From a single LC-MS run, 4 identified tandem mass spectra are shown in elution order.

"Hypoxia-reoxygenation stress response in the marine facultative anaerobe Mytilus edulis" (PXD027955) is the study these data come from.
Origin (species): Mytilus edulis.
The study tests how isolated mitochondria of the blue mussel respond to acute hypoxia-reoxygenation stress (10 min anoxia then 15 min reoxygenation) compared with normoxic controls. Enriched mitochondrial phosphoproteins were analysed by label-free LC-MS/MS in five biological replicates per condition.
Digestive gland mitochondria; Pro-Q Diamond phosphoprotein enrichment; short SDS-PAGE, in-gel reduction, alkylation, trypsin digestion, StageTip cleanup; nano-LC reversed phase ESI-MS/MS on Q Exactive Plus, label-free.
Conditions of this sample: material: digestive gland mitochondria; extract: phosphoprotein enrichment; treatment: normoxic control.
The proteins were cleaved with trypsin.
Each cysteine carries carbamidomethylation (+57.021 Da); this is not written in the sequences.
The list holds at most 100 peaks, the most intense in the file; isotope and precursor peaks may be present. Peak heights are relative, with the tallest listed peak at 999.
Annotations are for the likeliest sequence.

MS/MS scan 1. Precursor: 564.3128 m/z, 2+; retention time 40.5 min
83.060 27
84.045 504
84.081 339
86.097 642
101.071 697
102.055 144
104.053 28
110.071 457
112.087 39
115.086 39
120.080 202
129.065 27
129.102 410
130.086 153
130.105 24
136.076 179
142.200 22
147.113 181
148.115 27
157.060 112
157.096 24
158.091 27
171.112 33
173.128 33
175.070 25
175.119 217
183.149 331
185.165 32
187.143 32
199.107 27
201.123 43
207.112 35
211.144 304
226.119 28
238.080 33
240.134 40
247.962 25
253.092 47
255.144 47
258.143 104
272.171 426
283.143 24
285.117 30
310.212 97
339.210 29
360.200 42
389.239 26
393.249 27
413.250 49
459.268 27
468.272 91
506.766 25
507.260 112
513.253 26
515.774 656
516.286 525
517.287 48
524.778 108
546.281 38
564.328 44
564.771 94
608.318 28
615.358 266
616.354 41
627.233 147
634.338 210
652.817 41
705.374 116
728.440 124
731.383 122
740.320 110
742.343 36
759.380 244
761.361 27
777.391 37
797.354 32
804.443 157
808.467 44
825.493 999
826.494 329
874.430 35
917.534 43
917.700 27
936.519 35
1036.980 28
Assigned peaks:
y1: 175.12
y3: 360.20
y4: 459.27
y5: 516.29
y6: 615.36
y7: 728.44
y8: 825.49
y8++: 413.25
b2: 175.07
y1-NH3: 158.09
y8-NH3: 808.47
y9-NH3: 936.52
b2-H2O: 157.06
b3-H2O: 285.12
PLV internal: 310.21
Q-NH3 immonium: 84.05
L/I immonium: 86.10
Q immonium: 101.07
R-NH3 immonium: 112.09
y5 13C: 517.29
y8 13C: 826.49
Best match: SSQPLVGVANR
Confidence: 99%
Competing matches: none in contention
Monoisotopic mass: 1126.6095 Da
From protein: MTMR1_2 (MEDL_9081, A0A8S3QFX8)
Protein positions: 140-150
Species: Mytilus edulis

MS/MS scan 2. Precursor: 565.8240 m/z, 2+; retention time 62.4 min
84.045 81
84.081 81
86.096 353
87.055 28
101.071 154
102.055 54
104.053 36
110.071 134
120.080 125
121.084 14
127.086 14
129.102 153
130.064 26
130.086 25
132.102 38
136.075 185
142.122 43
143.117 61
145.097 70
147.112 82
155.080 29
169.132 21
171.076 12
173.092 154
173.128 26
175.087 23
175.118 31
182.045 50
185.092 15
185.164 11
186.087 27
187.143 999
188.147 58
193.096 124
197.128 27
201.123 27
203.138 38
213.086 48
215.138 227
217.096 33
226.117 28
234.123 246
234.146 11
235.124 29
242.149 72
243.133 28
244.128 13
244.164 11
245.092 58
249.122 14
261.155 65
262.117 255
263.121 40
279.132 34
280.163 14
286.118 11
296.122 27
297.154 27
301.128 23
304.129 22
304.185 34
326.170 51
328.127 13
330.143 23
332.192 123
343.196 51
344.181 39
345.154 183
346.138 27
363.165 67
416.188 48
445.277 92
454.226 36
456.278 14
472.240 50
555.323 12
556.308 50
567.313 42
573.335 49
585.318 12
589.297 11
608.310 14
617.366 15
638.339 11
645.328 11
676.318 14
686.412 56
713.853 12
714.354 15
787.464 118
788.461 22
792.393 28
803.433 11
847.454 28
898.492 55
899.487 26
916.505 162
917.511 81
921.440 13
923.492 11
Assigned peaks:
y1: 147.11
y2: 261.16
y3: 332.19
y4: 445.28
y5: 573.34
y6: 686.41
y7: 787.46
y8: 916.51
b2: 215.14
b3: 344.18
y1-H2O: 129.10
y1-NH3: 130.09
y2-NH3: 244.13
y5-NH3: 556.31
y8-H2O: 898.49
b2-H2O: 197.13
b3-H2O: 326.17
a2: 187.14
AN internal: 186.09
LQ internal: 242.15
LE internal: 243.13
TLQ internal: 343.20
TLQI internal: 456.28
ETLQ internal: 472.24
E-H2O immonium: 84.05
K-NH3 immonium: 84.08
L/I immonium: 86.10
N immonium: 87.06
Q immonium: 101.07
E immonium: 102.06
a2 13C: 188.15
y7 13C: 788.46
y8 13C: 917.51
Best match: TLETLQIANK
Confidence: 99%
Competing matches: none in contention
Monoisotopic mass: 1129.6343 Da
From protein: DLG1 (MEDL_20733, A0A8S3RHZ5)
Protein positions: 71-80
Species: Mytilus edulis

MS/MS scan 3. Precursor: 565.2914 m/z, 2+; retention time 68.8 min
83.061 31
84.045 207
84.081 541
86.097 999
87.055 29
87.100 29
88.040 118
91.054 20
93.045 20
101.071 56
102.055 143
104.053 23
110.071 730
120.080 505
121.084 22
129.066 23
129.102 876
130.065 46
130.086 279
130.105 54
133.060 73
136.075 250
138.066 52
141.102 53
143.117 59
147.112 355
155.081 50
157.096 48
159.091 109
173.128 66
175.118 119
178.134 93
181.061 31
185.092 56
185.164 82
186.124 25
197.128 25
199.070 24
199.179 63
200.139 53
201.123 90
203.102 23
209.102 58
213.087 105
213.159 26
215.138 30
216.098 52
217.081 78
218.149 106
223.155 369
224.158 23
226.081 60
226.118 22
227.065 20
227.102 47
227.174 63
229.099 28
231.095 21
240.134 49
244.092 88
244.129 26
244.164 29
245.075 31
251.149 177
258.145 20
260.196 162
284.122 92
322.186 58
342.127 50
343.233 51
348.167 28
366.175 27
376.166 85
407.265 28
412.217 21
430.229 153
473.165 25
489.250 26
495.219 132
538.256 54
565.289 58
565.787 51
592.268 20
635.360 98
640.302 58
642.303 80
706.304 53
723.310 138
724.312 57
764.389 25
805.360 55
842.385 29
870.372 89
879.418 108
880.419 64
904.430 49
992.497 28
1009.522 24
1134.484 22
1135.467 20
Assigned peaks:
y1: 147.11
y2: 260.20
y3: 407.27
y5: 635.36
y6: 764.39
y7: 879.42
y8: 992.50
b2: 251.15
b3: 366.18
b4: 495.22
b5: 592.27
b6: 723.31
b7: 870.37
y1-H2O: 129.10
y1-NH3: 130.09
b3-H2O: 348.17
a2: 223.16
a7: 842.39
p++: 565.29
DE-CO internal: 217.08
DE-H2O internal: 227.07
EP internal: 227.10
PM internal: 229.10
DE internal: 245.08
DEP internal: 342.13
PMF internal: 376.17
DEPM internal: 473.17
PMFL internal: 489.25
E-H2O immonium: 84.05
K-NH3 immonium: 84.08
L/I immonium: 86.10
D immonium: 88.04
E immonium: 102.06
M immonium: 104.05
H immonium: 110.07
F immonium: 120.08
L/I immonium 13C: 87.10
F immonium 13C: 121.08
y1-H2O 13C: 130.11
a2 13C: 224.16
p++ 13C: 565.79
b6 13C: 724.31
y7 13C: 880.42
Best match: HIDEPMFLK
Confidence: 99%
Competing matches: none in contention
Monoisotopic mass: 1128.5638 Da
From protein: E1.1.1.40 (MEDL_27420, A0A8S3RWZ8)
Protein positions: 224-232
Species: Mytilus edulis

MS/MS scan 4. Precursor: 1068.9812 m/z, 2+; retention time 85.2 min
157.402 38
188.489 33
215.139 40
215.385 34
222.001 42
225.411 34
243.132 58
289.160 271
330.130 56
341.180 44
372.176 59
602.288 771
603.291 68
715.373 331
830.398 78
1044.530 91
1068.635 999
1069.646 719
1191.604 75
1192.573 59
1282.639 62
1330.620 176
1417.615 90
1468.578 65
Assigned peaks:
y3: 289.16
y6: 602.29
y7: 715.37
y8: 830.40
y10: 1044.53
y13: 1330.62
b2: 243.13
b3: 372.18
a2: 215.14
EEA internal: 330.13
y6 13C: 603.29
Best match: LEEAYNSGNDTIDIPTDGGR
Confidence: 90%
Competing matches: none in contention
Monoisotopic mass: 2135.9607 Da
From protein: SEC23-interacting protein,Phospholipase DDHD2 (MEDL_67739, A0A8S3VJI1)
Protein positions: 316-335
Species: Mytilus edulis